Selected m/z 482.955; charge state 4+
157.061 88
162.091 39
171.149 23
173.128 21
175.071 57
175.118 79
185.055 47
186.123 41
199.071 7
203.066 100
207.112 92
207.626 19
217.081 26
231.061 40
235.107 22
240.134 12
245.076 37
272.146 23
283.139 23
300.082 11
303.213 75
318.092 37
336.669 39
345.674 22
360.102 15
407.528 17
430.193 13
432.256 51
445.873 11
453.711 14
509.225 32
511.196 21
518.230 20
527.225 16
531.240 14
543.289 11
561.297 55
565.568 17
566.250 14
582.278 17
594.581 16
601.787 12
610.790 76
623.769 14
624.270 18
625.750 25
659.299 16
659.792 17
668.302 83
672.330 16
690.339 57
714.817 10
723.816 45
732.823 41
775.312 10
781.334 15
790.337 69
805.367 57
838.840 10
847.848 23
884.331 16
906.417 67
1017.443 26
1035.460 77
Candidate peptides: {"FSDDEDGKETDEEEKR": "99%"}
PTMs: none
Explained intensity: 84%
Bond coverage: 15 of 15
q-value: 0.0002
Order not shown by the fragments: none
Ion assignments:
157.061 88 ?
162.091 39 ?
171.149 23 ?
173.128 21 ?
175.071 57 int. SD-CO
175.118 79 y1+
185.055 47 int. SD-H2O
186.123 41 int. GK
199.071 7 int. TD-H2O
203.066 100 int. SD
207.112 92 a2+
207.626 19 y3-H2O++
217.081 26 int. TD
231.061 40 int. DD
235.107 22 b2+
240.134 12 ?
245.076 37 int. DE
272.146 23 y4-H2O++
283.139 23 ?
300.082 11 int. SDD-H2O
303.213 75 y2+
318.092 37 int. SDD
336.669 39 y5-H2O++
345.674 22 y5++
360.102 15 int. DDE
407.528 17 y10+++
430.193 13 int. EDGK
432.256 51 y3+
445.873 11 y11+++
453.711 14 y7++
509.225 32 y8-H2O++
511.196 21 ?
518.230 20 y8++
527.225 16 y13+++
531.240 14 ?
543.289 11 y4-H2O+
561.297 55 y4+
565.568 17 y14+++
566.250 14 ?
582.278 17 y9++
594.581 16 y15+++
601.787 12 y10-H2O++
610.790 76 y10++
623.769 14 ?
624.270 18 ?
625.750 25 ?
659.299 16 y11-H2O++
659.792 17 y11-NH3++
668.302 83 y11++
672.330 16 y5-H2O+
690.339 57 y5+
714.817 10 ?
723.816 45 y12-H2O++
732.823 41 y12++
775.312 10 ?
781.334 15 y13-H2O++
790.337 69 y13++
805.367 57 y6+
838.840 10 y14-H2O++
847.848 23 y14++
884.331 16 ?
906.417 67 y7+
1017.443 26 y8-H2O+
1035.460 77 y8+

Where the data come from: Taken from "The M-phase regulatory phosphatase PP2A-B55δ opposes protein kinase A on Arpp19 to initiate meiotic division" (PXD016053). Sample source (organism): Xenopus laevis. enzyme=trypsin. The instrument used was Q Exactive Plus.